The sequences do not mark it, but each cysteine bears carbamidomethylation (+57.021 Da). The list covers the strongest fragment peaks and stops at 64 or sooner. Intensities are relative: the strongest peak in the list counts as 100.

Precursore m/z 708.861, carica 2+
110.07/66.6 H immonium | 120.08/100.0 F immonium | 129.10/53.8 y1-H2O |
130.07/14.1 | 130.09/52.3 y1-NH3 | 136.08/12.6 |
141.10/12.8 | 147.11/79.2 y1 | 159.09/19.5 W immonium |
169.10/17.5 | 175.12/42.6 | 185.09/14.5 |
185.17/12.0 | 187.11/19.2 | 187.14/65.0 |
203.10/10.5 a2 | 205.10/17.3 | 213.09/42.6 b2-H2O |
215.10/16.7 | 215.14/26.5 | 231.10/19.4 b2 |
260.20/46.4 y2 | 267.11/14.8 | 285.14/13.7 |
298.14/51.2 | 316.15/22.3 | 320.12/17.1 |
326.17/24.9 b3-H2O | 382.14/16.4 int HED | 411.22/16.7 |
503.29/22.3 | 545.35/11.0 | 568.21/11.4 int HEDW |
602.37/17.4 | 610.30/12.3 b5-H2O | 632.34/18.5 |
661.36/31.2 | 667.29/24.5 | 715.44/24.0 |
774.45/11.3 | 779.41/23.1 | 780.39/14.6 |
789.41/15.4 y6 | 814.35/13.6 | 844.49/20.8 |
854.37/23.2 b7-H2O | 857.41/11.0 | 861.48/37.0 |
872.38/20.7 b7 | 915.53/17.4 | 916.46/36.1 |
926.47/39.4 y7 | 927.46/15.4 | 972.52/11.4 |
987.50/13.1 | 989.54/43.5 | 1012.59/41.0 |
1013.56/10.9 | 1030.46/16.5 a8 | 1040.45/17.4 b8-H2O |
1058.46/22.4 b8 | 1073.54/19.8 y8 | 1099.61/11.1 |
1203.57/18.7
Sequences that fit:
1. ETLFHEDWVIK 0.99
PTMs: none
Molecular formula: C67H97N15O19
Calculated monoisotopic mass: 1415.7085 Da
Share of listed intensity explained: 45%
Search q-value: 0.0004
Order not shown by the fragments: E1-T2, E6-D7

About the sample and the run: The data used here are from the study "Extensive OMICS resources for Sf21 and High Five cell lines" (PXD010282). Organisms in this study: Spodoptera frugiperda and Trichoplusia ni. Recorded for this sample: strain: Sf21; material: cells; extract: tryptic peptides, high pH reversed-phase prefractionated; method: MaxQuant Andromeda peak list, HCD FTMS. Proteins were proteolysed with trypsin. These are deconvoluted peaks, so an ion of higher charge, the precursor included, can appear at its 1+ m/z.